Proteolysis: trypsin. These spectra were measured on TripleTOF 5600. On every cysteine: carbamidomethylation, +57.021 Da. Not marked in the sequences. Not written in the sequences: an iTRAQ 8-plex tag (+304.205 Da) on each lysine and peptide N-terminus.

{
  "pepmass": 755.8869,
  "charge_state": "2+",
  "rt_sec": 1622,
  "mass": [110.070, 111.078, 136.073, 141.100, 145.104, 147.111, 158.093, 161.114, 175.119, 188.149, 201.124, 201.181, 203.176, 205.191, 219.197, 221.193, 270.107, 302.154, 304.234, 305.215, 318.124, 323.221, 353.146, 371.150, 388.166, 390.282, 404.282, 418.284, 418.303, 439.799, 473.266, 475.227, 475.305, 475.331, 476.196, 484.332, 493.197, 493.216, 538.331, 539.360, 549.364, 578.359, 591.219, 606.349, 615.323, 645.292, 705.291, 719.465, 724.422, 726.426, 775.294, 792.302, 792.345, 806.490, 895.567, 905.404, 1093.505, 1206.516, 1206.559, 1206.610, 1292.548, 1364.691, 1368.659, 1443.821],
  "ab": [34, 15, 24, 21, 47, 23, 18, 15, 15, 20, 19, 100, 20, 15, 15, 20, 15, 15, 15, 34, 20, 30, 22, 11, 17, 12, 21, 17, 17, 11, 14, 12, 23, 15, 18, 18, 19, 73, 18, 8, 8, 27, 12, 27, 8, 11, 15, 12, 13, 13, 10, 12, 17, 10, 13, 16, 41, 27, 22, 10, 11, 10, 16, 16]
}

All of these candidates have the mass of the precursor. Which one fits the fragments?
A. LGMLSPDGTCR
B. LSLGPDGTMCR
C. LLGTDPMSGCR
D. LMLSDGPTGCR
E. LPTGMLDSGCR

A (LGMLSPDGTCR).

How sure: 0.99
What each peak is: 175.119 = y1+, 493.216 = y4+, 705.291 = y6+, 353.146 = y6++, 792.345 = y7+, 905.404 = y8+, 418.303 = b1+, 606.349 = b3+, 806.490 = b5+, 158.093 = y1-NH3+, 318.124 = y2-NH3+, 476.196 = y4-NH3+, 591.219 = y5-NH3+, 775.294 = y7-NH3+, 578.359 = a3+, 270.107 = internal PDG, 302.154 = internal GML